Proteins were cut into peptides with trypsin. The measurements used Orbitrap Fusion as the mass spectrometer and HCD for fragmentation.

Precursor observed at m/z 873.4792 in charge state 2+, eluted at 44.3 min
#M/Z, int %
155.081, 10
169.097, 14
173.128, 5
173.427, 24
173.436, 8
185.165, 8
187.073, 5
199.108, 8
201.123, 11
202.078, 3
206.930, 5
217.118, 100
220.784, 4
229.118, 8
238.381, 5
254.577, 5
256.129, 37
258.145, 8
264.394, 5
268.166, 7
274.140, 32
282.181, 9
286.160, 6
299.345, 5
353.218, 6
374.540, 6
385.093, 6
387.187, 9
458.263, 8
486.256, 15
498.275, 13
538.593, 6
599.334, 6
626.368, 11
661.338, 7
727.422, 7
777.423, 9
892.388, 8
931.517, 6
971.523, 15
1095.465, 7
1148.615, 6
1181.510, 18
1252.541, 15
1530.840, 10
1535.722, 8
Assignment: VETGVLKPGMLVTFGPT
Assignment confidence: probable
Modified residues: none | Calculated monoisotopic mass: 1744.9433 Da | Precursor mass error: +0.3 ppm | Bond coverage: 5 of 16 | Termini: one end was not made by the enzyme | Order not fixed by the main ion series: V1-E2, T3-G4, L6-F14, P16-T17
Explained peaks: 217.118 = y2, 256.129 = y3-H2O, 274.140 = y3, 486.256 = b5, 498.275 = internal PGMLV, 201.123 = a2, 155.081 = internal PG, 387.187 = b4, 458.263 = a5, 229.118 = b2, 199.108 = y2-H2O, 258.145 = internal TGV